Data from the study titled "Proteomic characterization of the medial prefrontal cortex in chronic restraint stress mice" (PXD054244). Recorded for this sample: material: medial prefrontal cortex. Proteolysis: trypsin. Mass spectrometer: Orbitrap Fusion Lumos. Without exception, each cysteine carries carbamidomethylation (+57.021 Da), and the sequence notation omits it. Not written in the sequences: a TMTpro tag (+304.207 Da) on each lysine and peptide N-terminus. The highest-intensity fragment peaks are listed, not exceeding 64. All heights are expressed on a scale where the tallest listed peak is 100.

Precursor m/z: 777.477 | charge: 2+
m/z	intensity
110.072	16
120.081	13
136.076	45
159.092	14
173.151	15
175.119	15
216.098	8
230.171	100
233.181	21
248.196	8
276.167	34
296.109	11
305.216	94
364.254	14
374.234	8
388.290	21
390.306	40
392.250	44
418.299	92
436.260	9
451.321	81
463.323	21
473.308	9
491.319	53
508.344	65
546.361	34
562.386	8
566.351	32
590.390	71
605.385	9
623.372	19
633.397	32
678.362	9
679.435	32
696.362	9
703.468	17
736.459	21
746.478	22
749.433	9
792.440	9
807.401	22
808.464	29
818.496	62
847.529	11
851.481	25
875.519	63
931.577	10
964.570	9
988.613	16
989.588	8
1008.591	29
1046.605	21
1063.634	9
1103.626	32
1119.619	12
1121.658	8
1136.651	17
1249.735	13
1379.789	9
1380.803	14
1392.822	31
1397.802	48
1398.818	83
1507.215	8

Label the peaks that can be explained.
[(451.321, "y_1"), (508.344, "y_2"), (623.372, "y_3"), (736.459, "y_4"), (851.481, "y_5"), (964.570, "y_6"), (1063.634, "y_7"), (392.250, "b_1"), (491.319, "b_2"), (590.390, "b_3"), (703.468, "b_4"), (818.496, "b_5"), (931.577, "b_6"), (1046.605, "b_7"), (1103.626, "b_8"), (473.308, "b_2-H2O"), (364.254, "a_1"), (463.323, "a_2"), (562.386, "a_3"), (305.216, "whole tag")]

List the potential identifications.
SVVIDLDGK [almost certain, 99%]

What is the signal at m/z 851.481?
Assignment for m/z 851.481: y_5, i.e. the last 5 residues (DLDGK), charge 1+.